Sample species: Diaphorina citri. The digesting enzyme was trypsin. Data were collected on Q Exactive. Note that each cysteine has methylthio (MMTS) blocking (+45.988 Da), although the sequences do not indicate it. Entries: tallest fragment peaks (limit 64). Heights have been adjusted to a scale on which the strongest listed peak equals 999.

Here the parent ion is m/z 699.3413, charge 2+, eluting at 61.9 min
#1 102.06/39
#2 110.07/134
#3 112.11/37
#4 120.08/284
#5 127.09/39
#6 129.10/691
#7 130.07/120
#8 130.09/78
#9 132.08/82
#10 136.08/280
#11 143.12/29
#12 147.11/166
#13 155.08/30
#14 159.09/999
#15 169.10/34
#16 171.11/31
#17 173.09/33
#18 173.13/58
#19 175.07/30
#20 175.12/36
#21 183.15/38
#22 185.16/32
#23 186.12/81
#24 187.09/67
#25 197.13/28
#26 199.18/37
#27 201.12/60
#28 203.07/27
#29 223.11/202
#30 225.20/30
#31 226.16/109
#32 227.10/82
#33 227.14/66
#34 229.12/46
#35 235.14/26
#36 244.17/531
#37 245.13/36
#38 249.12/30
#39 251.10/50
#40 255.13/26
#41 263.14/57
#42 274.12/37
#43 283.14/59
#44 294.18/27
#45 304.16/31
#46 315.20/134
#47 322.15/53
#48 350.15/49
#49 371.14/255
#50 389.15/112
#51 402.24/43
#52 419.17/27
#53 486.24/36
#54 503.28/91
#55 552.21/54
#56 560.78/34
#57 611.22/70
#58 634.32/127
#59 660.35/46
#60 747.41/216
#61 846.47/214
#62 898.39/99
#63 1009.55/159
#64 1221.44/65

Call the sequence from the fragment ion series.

For the precursor at m/z 699.3413 in charge state 2+, the neutral mass is 1396.668 Da.

y ladder as read from the C-terminus, with water plus a proton (19.018) as the base:
y1 147.11: +128.09 = K
y2 244.17: +97.06 = P
y3 315.20: +71.03 = A
y4 402.24: +87.04 = S
y5 503.28: +101.04 = T
y6 634.32: +131.04 = M
y7 747.41: +113.09 = L/I
y8 846.47: +99.06 = V
y9 1009.55: +163.08 = Y
How far from the last y ion to MH+? 388.13 = a gap that this step does not resolve

The b series goes from the N-terminus, and its starting value is a proton (1.007):
b2 203.07: +202.06 = tentatively A + M, or D + S, order unknown
b3 389.15: +186.08 = W
b4 552.21: +163.06 = Y

From these steps alone: [gap 202.06]WYVLMTSAPK. I and L are not distinguished.

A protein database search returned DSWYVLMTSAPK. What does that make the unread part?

DS accounts for the 202.06 gap (calc. 202.059).
Its calculated mass is 1396.670 Da, and the precursor gives 1396.668.

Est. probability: 0.99
Fragment assignments: 147.11: y1, 244.17: y2, 315.20: y3, 402.24: y4, 503.28: y5, 634.32: y6, 747.41: y7, 846.47: y8, 1009.55: y9, 203.07: b2, 389.15: b3, 552.21: b4, 129.10: y1-H2O, 130.09: y1-NH3, 226.16: y2-H2O, 227.14: y2-NH3, 371.14: b3-H2O, 175.07: a2, 169.10: internal AP, 235.14: internal YV-CO, 245.13: internal LM, 263.14: internal YV, 274.12: internal SW, 322.15: internal WY-CO, 350.15: internal WY, 136.08: Y immonium, 159.09: W immonium